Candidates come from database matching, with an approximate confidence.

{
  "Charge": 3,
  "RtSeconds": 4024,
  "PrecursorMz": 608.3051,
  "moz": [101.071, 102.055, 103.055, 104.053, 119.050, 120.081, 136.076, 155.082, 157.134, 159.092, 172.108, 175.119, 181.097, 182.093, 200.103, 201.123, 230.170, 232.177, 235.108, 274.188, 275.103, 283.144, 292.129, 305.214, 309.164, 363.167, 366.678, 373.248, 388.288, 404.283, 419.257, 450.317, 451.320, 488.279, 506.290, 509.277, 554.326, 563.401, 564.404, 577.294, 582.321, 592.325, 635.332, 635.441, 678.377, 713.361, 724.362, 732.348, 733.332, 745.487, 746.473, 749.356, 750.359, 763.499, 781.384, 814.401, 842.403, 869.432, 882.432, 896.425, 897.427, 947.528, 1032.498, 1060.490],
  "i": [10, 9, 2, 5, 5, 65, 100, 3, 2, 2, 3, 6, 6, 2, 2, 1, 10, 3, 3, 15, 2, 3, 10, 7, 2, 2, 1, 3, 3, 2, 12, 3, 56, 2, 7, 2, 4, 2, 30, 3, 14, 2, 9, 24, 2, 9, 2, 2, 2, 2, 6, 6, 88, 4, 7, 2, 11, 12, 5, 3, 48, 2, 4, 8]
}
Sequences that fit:
  [TMTpro]-GGYMEVTGFTSDVR 0.99
PTMs: a TMTpro tag on the N-terminus
Error: +2.3 ppm
Observed mass: 1821.893 Da
Order not shown by the fragments: G1-G2, T10-D12
What each peak is:
| m/z | ion |
|---|---|
| 102.055 | E immonium |
| 104.053 | M immonium |
| 120.081 | F immonium |
| 136.076 | Y immonium |
| 175.119 | y1 |
| 274.188 | y2 |
| 305.214 | tag ion |
| 419.257 | b2 |
| 554.326 | a3 |
| 577.294 | y5 |
| 582.321 | b3 |
| 713.361 | b4 |
| 724.362 | y6 |
| 781.384 | y7 |
| 842.403 | b5 |
| 882.432 | y8 |
Probably mixed in: [TMTpro]-NSEDFYQALK[TMTpro] (3+), giving y1 451.320, b2 506.290, y2 564.404, b3 635.332, y3 635.441, b4 750.359, y4 763.499, b5 897.427, b6 1060.490

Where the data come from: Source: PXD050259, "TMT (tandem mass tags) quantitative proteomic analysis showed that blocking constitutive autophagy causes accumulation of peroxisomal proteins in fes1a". Material from Arabidopsis thaliana was analysed. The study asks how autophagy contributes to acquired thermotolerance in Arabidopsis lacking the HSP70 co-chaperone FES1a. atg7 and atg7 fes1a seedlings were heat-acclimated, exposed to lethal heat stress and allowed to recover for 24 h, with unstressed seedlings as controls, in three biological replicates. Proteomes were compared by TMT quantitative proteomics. Conditions of this sample: material: seedlings; medium: MS solid medium. The peptides result from digestion with trypsin. Mass spectrometer: Q Exactive HF. Fragmentation method: HCD.